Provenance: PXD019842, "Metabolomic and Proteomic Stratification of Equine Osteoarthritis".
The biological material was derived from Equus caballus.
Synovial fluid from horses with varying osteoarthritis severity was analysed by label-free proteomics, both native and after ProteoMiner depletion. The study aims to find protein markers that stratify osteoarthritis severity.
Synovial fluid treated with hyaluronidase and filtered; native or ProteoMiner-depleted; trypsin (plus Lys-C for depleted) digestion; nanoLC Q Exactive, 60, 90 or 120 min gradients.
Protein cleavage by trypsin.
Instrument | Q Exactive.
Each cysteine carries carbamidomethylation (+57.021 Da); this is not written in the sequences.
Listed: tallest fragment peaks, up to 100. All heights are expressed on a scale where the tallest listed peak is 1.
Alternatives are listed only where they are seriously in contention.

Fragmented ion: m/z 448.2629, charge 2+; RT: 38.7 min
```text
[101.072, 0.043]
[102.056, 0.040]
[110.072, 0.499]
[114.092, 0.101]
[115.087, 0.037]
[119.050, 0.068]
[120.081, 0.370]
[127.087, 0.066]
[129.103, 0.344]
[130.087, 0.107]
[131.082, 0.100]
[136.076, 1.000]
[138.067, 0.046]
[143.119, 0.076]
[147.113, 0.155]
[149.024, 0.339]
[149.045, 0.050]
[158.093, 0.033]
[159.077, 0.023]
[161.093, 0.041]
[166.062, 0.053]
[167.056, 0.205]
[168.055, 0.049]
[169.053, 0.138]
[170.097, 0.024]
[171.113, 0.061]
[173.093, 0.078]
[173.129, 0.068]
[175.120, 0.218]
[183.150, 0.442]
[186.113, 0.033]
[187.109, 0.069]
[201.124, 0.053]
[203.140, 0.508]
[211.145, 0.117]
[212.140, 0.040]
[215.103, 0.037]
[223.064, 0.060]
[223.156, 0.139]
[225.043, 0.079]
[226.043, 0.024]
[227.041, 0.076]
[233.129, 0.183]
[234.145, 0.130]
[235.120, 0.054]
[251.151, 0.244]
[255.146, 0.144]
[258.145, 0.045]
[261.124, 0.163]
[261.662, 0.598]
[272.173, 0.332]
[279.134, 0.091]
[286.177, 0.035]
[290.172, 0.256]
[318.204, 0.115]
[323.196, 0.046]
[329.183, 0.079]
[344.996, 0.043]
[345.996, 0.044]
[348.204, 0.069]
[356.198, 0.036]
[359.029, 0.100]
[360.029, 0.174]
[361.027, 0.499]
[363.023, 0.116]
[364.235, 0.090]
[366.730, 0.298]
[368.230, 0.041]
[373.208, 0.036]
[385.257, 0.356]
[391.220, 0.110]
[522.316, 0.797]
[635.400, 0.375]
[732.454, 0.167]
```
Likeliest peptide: YPIHLPR [confident]
Precursor mass error: +4.1 ppm
Intensity explained: 54%
Cleavages seen: 6 of 6
Protein match: Aggrecan core protein (ACAN, F7C3C6)
Location: 211-217
Observed mass: 894.511 Da
Peak assignments:
y1 175.120
y2 272.173
y3 385.257
y4 522.316
y4^2+ 261.662
y5 635.400
y5^2+ 318.204
y6 732.454
y6^2+ 366.730
b2 261.124
y1-17 158.093
y2-17 255.146
y3-17 368.230
b3-18 356.198
a2 233.129
int(PI-28) 183.150
int(PI) 211.145
int(IH-28) 223.156
int(IH) 251.151
int(PIH) 348.204
int(IHL) 364.235
imm(H) 110.072
imm(Y) 136.076